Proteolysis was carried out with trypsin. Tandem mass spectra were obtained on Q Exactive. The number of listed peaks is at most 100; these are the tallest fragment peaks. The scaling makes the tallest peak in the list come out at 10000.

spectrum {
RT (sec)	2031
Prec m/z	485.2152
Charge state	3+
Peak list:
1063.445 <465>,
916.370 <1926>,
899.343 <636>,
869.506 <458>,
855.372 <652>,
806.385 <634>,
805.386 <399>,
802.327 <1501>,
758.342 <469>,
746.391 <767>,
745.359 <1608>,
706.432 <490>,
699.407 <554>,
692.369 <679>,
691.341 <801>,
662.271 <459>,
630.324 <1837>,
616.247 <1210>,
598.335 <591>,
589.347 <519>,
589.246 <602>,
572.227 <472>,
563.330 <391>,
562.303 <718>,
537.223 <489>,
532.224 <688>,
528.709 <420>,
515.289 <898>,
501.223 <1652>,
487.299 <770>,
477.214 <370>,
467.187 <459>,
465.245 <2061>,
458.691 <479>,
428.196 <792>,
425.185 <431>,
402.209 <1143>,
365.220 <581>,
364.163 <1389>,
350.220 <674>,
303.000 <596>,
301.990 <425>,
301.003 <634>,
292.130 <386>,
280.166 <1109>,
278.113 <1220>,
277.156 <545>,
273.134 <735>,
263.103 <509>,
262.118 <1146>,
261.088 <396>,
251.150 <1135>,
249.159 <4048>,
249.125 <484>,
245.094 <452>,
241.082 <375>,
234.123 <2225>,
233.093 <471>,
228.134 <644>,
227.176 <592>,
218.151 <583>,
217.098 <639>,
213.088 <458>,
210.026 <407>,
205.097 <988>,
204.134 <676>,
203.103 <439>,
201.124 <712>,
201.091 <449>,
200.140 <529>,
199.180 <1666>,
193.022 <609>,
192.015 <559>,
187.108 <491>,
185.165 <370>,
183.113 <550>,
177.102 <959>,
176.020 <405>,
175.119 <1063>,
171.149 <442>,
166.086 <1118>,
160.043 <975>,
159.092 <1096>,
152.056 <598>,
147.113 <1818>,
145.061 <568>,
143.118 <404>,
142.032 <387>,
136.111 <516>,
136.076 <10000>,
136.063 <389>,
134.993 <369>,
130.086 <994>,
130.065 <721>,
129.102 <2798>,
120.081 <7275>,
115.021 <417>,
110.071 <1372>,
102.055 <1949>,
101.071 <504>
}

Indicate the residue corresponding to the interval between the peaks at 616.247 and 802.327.
Here the gap is 186.080, a match for tryptophan (W) with its residue mass of 186.079.

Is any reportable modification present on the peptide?
Yes. Mods: carbamidomethylation on C9.

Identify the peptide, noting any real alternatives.
LYNFNWDHC[Carbamidomethyl]GK 0.99

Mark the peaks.
110.071 H immonium, 120.081 F immonium, 129.102 y1-H2O, 130.086 y1-NH3, 136.076 Y immonium, 147.113 y1, 159.092 W immonium, 187.108 y2-NH3, 204.134 y2, 234.123 internal NF-CO, 249.159 a2, 262.118 internal NF, 277.156 b2, 278.113 internal YN, 364.163 y3, 458.691 y7²⁺, 501.223 y4, 532.224 y8²⁺, 537.223 b8-NH3²⁺, 589.246 y9²⁺, 616.247 y5, 662.271 y10-NH3²⁺, 802.327 y6, 899.343 y7-NH3, 916.370 y7, 1063.445 y8

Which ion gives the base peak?
Peak m/z 136.076 -> Y immonium: the immonium ion of tyrosine.

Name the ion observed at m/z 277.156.
It is b2 at m/z 277.156: the first 2 residues (LY), charge 1+.

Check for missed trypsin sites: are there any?
No, none.

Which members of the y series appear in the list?
y1, y2, y3, y4, y5, y6, y7, y8 and y9.